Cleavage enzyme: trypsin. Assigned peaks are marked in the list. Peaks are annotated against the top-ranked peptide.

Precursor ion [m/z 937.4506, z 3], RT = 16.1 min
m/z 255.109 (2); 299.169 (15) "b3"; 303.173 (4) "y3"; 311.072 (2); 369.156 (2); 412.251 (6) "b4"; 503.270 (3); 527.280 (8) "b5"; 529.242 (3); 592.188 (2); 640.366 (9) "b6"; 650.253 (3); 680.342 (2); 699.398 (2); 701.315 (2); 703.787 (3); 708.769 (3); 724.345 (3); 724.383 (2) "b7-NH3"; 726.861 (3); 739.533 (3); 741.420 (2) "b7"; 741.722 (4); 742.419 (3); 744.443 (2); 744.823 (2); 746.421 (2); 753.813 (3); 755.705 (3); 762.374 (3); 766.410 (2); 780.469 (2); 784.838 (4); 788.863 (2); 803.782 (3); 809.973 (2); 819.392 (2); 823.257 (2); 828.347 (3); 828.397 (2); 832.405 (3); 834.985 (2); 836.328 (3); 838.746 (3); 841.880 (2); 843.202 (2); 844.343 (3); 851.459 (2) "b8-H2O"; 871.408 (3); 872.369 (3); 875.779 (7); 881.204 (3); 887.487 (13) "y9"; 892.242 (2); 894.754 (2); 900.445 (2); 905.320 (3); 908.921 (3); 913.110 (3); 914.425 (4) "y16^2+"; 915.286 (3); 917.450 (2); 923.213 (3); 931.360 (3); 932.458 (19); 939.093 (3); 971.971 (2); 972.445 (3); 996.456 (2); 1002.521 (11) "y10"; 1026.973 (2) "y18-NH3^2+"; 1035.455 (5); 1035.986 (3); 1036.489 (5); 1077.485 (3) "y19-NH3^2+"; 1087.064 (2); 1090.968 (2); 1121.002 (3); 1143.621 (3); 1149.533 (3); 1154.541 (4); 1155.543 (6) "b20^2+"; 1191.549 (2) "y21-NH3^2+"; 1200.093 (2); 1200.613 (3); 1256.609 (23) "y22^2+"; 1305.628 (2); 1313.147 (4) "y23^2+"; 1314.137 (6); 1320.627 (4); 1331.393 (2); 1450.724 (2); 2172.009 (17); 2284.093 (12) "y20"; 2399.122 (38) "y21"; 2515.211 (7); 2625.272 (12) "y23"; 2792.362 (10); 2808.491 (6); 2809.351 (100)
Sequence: NAILDLTQNSYQHFYDGSEIVVAGR (0.90)
Modified residues: none
Formula: C124H188N34O41
Theoretical neutral mass: 2809.3671 Da
Backbone bonds with an ion: 11 of 24
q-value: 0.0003
Measured neutral mass: 2809.330 Da